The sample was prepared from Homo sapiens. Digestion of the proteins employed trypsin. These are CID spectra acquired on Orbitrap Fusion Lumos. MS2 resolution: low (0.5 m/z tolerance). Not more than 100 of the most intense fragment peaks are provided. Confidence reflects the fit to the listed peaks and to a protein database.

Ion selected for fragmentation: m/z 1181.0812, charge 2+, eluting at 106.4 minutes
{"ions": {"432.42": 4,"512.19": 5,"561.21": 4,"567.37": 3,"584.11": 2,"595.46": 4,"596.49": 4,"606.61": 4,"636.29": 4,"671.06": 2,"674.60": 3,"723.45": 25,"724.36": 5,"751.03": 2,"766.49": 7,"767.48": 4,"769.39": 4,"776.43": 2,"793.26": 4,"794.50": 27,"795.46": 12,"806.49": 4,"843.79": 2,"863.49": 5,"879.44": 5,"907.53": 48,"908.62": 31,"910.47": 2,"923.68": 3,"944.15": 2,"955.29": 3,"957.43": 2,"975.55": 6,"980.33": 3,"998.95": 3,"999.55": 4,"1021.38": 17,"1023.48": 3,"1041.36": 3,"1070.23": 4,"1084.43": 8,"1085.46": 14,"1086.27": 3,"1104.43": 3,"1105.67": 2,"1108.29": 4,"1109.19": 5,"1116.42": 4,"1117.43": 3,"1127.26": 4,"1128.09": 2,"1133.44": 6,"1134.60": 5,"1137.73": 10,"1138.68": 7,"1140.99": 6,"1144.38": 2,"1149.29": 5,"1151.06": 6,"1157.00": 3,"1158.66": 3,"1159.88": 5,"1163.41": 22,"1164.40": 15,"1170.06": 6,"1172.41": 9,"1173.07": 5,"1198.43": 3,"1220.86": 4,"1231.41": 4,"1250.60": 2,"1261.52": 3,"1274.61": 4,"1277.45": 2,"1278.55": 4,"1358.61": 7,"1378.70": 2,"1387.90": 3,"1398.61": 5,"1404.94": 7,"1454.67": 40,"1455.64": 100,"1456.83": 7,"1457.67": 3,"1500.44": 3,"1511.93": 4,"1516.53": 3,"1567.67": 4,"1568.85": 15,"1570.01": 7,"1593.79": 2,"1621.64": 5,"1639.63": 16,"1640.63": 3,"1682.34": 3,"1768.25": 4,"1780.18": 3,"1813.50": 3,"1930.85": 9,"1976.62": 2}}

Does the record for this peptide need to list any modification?
Yes, record a TMT 6/10/11-plex tag on the N-terminus and carbamidomethylation on C8.

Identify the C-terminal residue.
R (arginine).

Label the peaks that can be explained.
769.39 [y6], 1084.43 [y9 +PSM], 1454.67 [y12 +PC(cam)L], 1567.67 [y13 +L], 432.42 [b2 +(tmt)-TT], 595.46 [b3 +Y], 723.45 [b4 +Q], 794.50 [b5 +A], 907.53 [b6 +L], 776.43 [b5-H2O], 567.37 [a3], 766.49 [a5], 879.44 [a6], 1172.41 [p-H2O++], 724.36 [b4 M+1], 795.46 [b5 M+1], 908.62 [b6 M+1]

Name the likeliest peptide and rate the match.
(tmt)-TTYQALPC(cam)LPSMYGYPNR (prob. 0.99)

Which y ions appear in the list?
y6, y9, y12 and y13.

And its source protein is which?
Coatomer subunit alpha (COPA, P53621), residues 968 to 985.